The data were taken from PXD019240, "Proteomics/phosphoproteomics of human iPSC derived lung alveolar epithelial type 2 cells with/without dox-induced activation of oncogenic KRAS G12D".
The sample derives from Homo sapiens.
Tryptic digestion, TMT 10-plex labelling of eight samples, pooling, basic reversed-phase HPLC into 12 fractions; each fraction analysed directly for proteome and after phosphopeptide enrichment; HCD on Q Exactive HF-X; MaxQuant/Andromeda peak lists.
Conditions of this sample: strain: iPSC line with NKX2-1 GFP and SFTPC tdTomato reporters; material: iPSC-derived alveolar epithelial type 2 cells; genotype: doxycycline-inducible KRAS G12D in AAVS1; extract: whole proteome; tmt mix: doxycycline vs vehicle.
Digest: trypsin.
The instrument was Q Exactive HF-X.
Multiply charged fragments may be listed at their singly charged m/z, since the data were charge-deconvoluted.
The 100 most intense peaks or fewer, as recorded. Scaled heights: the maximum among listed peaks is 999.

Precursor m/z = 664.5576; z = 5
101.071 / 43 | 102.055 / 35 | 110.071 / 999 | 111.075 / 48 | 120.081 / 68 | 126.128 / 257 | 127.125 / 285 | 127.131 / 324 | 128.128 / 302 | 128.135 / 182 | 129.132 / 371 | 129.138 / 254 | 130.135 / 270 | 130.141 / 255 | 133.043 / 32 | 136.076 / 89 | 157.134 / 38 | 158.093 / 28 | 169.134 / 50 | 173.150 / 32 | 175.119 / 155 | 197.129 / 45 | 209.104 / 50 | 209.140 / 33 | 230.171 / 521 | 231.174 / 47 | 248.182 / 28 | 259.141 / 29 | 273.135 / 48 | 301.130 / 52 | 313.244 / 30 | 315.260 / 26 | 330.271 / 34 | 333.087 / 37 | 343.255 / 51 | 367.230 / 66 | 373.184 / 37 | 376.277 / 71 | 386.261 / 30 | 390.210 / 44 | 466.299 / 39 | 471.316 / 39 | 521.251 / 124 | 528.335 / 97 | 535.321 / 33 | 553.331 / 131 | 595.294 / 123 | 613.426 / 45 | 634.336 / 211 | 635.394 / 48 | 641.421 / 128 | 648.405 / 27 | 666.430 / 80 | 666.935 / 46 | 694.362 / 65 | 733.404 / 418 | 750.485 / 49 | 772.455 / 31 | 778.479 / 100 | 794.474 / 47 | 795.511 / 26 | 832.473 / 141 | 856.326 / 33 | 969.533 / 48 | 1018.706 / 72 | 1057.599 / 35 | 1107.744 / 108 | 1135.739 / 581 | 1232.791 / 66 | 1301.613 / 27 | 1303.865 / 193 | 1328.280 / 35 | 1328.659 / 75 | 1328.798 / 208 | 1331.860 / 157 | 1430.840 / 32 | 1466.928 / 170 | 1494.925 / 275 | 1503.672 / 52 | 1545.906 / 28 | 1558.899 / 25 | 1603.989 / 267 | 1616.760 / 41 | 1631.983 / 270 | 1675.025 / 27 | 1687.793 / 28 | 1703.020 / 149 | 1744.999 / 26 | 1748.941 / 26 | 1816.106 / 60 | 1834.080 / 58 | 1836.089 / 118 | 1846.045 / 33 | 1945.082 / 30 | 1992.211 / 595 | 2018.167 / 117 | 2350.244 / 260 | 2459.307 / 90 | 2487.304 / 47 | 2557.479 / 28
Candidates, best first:
* [TMT6plex]-LQGLHK[TMT6plex]PVYHALSDC[Carbamidomethyl]GDHVVIMNTR 0.99
Modifications: a TMT 6/10/11-plex tag on the N-terminus, a TMT 6/10/11-plex tag on K6 and carbamidomethylation on C15 | Chemical formula: C140[13C]8H238N40[15N]2O40S2 | Calculated mass: 3317.7531 Da | Intensity explained: 79% | Bonds covered: 20 of 24 | From protein: Large ribosomal subunit protein uL13m (MRPL13, Q9BYD1) | Location: 39-63 | Taxon: Homo sapiens | Precursor neutral mass: 3317.752 Da | Residues whose order the peaks leave open: S13-D14, C15-D17, N23-T24
Identified fragments:
175.119 → y1
390.210 → y3
521.251 → y4
634.336 → y5
733.404 → y6
832.473 → y7
969.533 → y8
1301.613 → y11
1503.672 → y13
1616.760 → y14
1687.793 → y15
343.255 → b1
471.316 → b2
528.335 → b3
641.421 → b4
778.479 → b5
1135.739 → b6
1232.791 → b7
1331.860 → b8
666.430 → b8^2+
1494.925 → b9
1631.983 → b10
1703.020 → b11
1816.106 → b12
2018.167 → b14
2350.244 → b17
2487.304 → b18
158.093 → y1-NH3
259.141 → y2-NH3
373.184 → y3-NH3
315.260 → a1
613.426 → a4
750.485 → a5
1107.744 → a6
1303.865 → a8
1466.928 → a9
1603.989 → a10
1675.025 → a11
2459.307 → a18
169.134 → int(PV-CO)
197.129 → int(PV)
209.104 → int(HA)
273.135 → int(YH-CO)
301.130 → int(YH)
333.087 → int(DC[Carbamidomethyl]G)
101.071 → imm Q
110.071 → imm H
133.043 → imm C(cam)
136.076 → imm Y
230.171 → cleaved tag
126.128 → reporter
127.125 → reporter
127.131 → reporter
128.128 → reporter
128.135 → reporter
129.132 → reporter
129.138 → reporter
130.135 → reporter
130.141 → reporter
111.075 → imm H 13C
231.174 → cleaved tag 13C
666.935 → b8^2+ 13C